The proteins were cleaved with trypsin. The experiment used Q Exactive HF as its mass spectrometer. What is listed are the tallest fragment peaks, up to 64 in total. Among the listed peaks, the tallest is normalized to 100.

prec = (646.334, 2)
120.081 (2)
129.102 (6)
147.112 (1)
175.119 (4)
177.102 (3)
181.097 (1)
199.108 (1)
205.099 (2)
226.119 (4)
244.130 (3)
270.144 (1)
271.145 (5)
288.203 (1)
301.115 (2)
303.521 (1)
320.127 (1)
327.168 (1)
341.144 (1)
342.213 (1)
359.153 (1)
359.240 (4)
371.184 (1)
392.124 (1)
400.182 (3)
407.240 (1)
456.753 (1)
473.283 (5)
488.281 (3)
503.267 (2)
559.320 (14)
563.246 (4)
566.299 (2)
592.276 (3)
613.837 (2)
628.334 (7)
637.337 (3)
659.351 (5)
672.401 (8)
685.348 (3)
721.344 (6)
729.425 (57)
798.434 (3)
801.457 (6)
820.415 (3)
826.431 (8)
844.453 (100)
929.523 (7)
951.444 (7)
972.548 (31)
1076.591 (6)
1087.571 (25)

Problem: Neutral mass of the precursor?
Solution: Evaluating 2 × (m/z − 1.00728) gives 1290.653 Da.

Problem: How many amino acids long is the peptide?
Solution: It contains 12 residues.

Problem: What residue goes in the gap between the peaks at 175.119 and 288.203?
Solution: Spacing 113.084 -> leucine or isoleucine (L/I), residue mass 113.084.

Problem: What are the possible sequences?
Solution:
1. GFDKDGLAEALR (almost certain)

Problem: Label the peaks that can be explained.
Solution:
  120.081 F immonium
  175.119 y1
  177.102 a2
  205.099 b2
  244.130 int. DK
  288.203 y2
  320.127 b3
  342.213 y3-NH3
  359.153 int. DKD
  359.240 y3
  488.281 y4
  559.320 y5
  563.246 b5
  637.337 precursor-H2O++
  672.401 y6
  729.425 y7
  844.453 y8
  972.548 y9
  1087.571 y10

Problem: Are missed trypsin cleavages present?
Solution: 1, namely after K4.

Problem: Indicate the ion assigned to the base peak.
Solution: That's y8 at m/z 844.453, in other words the last 8 residues (DGLAEALR), charge 1+.

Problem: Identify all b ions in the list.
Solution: b2, b3 and b5.

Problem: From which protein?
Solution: Malate dehydrogenase, mitochondrial (Q42686), residues 117 to 128 (not unique: other genes encoding it, 1).